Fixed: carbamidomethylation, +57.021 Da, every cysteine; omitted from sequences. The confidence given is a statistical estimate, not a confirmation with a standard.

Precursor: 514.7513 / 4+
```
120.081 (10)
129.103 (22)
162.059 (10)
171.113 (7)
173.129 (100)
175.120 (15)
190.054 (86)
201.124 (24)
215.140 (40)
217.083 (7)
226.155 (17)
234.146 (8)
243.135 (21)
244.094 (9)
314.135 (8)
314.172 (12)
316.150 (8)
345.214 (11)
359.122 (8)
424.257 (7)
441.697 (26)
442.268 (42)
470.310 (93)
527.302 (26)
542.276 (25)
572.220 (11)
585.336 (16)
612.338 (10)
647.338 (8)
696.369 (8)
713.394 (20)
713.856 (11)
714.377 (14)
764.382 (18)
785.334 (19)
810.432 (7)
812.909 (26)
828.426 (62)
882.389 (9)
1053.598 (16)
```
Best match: (ac)-M(ox)LEPTDEEPKEEKPPTK
How sure: 0.90
Lower-ranked matches: none
Mass error: +2.1 ppm
Explained intensity: 38%
Bonds covered: 7 of 16
From protein: X antigen family member 2 (XAGE2, Q96GT9)
Protein's organism: Homo sapiens
Peak assignments: 129.10 -> y1-H2O, 162.06 -> a1, 190.05 -> b1, 314.14 -> int PTD, 345.21 -> y3, 424.26 -> y4-H2O, 442.27 -> y4, 527.30 -> y9^2+, 542.28 -> y14^3+, 572.22 -> int PTDEE, 612.34 -> int PKEEK, 647.34 -> y11-H2O^2+, 713.86 -> y12^2+, 764.38 -> y13^2+, 810.43 -> y7-H2O, 812.91 -> y14^2+, 1053.60 -> y9

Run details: The sample under study is from Homo sapiens. Peptide fragmentation: HCD.